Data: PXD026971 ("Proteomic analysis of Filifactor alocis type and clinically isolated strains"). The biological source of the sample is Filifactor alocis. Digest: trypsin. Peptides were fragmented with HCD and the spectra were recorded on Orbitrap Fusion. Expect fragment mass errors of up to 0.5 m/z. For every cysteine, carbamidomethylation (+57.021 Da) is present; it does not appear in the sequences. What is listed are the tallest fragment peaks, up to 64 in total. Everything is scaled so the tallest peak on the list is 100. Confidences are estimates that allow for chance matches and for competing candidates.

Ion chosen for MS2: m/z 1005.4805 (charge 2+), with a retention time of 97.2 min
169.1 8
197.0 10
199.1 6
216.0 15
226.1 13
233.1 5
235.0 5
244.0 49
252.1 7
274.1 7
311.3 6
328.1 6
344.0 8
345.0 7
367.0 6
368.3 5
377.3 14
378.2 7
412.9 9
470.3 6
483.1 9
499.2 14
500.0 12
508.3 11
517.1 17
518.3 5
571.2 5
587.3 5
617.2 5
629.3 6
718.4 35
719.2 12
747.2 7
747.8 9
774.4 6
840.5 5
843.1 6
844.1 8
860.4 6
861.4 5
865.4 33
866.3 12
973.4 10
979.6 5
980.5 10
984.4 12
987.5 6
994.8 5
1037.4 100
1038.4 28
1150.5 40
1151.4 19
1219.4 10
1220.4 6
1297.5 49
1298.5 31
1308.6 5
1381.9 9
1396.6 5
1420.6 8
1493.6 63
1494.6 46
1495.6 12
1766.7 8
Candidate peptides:
1. NETGDPVFLGDFPLMTEK (confidence 0.99)
Mods: none; Molecular formula: C90H136N20O30S; Theoretical neutral mass: 2008.9452 Da; Error: +0.6 ppm; Share of listed intensity explained: 71%; Cleavages seen: 11 of 17; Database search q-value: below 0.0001; Source protein: DNA-directed RNA polymerase subunit beta (rpoB, E8RK56); Position in protein: 112-129; Taxon: Filifactor alocis; Order not fixed by the main ion series: N1-E2, G4-D5, P13-L14, M15-K18
Fragment ions: a2 at 216.0 | b2-H2O at 226.1 | b2 at 244.0 | b3-NH3 at 328.1 | b3 at 345.0 | b5-H2O at 499.2 | y4 at 508.3 | b5 at 517.1 | y6 at 718.4 | y6 M+1 at 719.2 | y13++ at 747.8 | b8 at 860.4 | y7 at 865.4 | y7 M+1 at 866.3 | b9 at 973.4 | y8 at 980.5 | y9 at 1037.4 | y9 M+1 at 1038.4 | y10 at 1150.5 | y10 M+1 at 1151.4 | y11 at 1297.5 | y11 M+1 at 1298.5 | y12 at 1396.6 | y13 at 1493.6 | y13 M+1 at 1494.6 | y16 at 1766.7